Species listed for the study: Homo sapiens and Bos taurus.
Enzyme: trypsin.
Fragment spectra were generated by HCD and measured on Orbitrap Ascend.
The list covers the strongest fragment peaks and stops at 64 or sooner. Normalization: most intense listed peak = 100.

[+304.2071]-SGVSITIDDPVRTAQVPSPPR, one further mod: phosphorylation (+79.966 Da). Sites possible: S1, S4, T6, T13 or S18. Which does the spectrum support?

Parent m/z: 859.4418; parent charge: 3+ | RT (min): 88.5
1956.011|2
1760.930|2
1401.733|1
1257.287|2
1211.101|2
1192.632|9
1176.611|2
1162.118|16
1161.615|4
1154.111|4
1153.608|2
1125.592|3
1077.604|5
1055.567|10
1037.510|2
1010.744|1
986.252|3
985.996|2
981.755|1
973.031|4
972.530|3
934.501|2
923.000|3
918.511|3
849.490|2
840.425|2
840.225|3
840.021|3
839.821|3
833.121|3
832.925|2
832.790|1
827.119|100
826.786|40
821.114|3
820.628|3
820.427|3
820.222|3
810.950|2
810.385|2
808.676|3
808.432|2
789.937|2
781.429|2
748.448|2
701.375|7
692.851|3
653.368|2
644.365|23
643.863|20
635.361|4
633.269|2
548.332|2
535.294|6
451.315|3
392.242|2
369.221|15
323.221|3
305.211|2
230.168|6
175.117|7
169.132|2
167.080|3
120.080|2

On the basis of y5 at 633.269, b15^2+ at 923.000 and b16^2+ at 972.530, the site that fits is S18, not T13. The signal assigned to y12^2+ at 692.851, b15^2+ at 923.000 and b8 at 1077.604 is compatible with S18 and not with T6. Fits S18, not S4: y12^2+ at 692.851, b16^2+ at 972.530 and b8 at 1077.604. The peptide is [+304.2071]-SGVSITIDDPVRTAQVPS[+79.9663]PPR; the site is S18.

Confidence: high, 99%
Fragment ions: 175.117 y1 | 305.211 intact tag | 369.221 y3 | 392.242 b1 | 535.294 y5-H3PO4 | 548.332 b3 | 633.269 y5 | 635.361 b4 | 643.863 y12-H3PO4^2+ | 644.365 y12-H3PO4^2+ isotope | 653.368 PVRTAQ internal | 692.851 y12^2+ | 701.375 y13-H3PO4^2+ | 748.448 b5 | 826.786 precursor-H3PO4^3+ | 827.119 precursor-H3PO4^3+ isotope | 849.490 b6 | 923.000 b15^2+ | 934.501 y9-H3PO4 | 972.530 b16^2+ | 973.031 b16^2+ isotope | 1055.567 b18-H3PO4^2+ | 1077.604 b8 | 1192.632 b9 | 1401.733 y13-H3PO4